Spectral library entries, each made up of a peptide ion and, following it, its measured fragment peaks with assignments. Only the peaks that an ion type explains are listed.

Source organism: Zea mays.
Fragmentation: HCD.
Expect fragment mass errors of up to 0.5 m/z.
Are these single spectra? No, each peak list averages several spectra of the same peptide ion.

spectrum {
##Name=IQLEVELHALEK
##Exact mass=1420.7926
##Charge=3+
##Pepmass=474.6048
 Product m/z          int          Ion
======================================
      147.11           61           y1
      214.21           40           a2
      224.25           21        b2-18
      242.13           95           b2
      276.27           40           y2
      299.43           25       y5(2+)
      389.28           36           y3
      411.47           27    y7-18(2+)
      460.28           89           y4
      461.28           24   y4 isotope
      469.73           36       y8(2+)
      534.50           35       y9(2+)
      579.42           19        y5-18
      597.40           85           y5
      598.39           30   y5 isotope
      710.53           77           y6
      711.52           35   y6 isotope
      821.57           27        y7-18
      839.54           92           y7
      840.59           58   y7 isotope
      938.62          100           y8
      939.60           56   y8 isotope
     1067.73           52           y9
     1068.70           32   y9 isotope
}
Probability correct: 0.99